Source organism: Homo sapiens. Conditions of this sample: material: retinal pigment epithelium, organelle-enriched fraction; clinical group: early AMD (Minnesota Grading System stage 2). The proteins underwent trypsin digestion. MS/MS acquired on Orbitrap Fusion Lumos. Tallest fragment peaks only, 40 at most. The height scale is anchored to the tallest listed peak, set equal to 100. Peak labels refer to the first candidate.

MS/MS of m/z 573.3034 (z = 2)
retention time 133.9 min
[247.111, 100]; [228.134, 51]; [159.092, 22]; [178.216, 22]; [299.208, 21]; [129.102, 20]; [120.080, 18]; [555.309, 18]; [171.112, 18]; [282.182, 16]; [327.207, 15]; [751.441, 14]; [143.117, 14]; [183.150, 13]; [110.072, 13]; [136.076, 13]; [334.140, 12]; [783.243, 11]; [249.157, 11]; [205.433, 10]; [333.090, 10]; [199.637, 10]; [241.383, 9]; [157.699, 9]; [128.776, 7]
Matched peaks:
ion	m/z
immonium F	120.080
a2	143.117
b2	171.112
b3	228.134
y2	247.111
internal PAL	282.182
a4	299.208
b4	327.207
y3	334.140
Putative IDs: {"AVGVPALGFSPM": 0.85, "something else": 0.15}
Formula: C53H84N12O14S; Calculated monoisotopic mass: 1144.5951 Da; Share of listed intensity explained: 56%; Bonds covered: 5 of 11; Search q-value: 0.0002; Organism: Homo sapiens